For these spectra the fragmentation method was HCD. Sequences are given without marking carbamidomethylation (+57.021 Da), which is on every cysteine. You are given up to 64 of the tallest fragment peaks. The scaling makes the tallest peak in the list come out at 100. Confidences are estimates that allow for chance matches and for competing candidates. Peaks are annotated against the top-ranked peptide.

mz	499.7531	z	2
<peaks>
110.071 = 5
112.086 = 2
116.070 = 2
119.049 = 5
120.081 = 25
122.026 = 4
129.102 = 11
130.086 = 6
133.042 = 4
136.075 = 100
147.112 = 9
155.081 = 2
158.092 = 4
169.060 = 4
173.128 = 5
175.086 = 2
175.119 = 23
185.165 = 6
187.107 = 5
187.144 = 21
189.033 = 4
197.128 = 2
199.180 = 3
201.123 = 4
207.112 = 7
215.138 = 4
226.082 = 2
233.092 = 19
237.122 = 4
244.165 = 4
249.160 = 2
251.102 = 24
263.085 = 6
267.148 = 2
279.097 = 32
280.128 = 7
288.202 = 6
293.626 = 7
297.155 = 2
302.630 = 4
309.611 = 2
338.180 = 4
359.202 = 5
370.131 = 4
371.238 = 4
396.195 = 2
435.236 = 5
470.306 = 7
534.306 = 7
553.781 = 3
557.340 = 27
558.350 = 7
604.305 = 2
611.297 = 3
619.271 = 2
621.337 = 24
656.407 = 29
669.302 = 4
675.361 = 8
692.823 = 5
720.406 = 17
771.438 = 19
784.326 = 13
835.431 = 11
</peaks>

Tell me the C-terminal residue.
Arginine, R.

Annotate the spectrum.
112.086 (R-NH3 immonium), 136.075 (Y immonium), 158.092 (y1-NH3), 175.119 (y1), 187.107 (int(VS)), 251.102 (a2), 279.097 (b2), 288.202 (y2), 371.238 (y3-CH4SO), 435.236 (y3), 470.306 (y4-CH4SO), 534.306 (y4), 557.340 (y5-CH4SO), 604.305 (y5-NH3), 621.337 (y5), 656.407 (y6-CH4SO), 720.406 (y6), 771.438 (y7-CH4SO), 835.431 (y7)

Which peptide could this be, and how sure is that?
{"YDVSVM(ox)LR": "high"}

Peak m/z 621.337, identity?
m/z 621.337 is assigned as y5, that is, the last 5 residues (SVMLR), charge 1+.

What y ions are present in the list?
y1, y2, y3, y4, y5, y6 and y7.

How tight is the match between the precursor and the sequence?
Since the calculated m/z is 499.7524, the error works out to +1.4 ppm.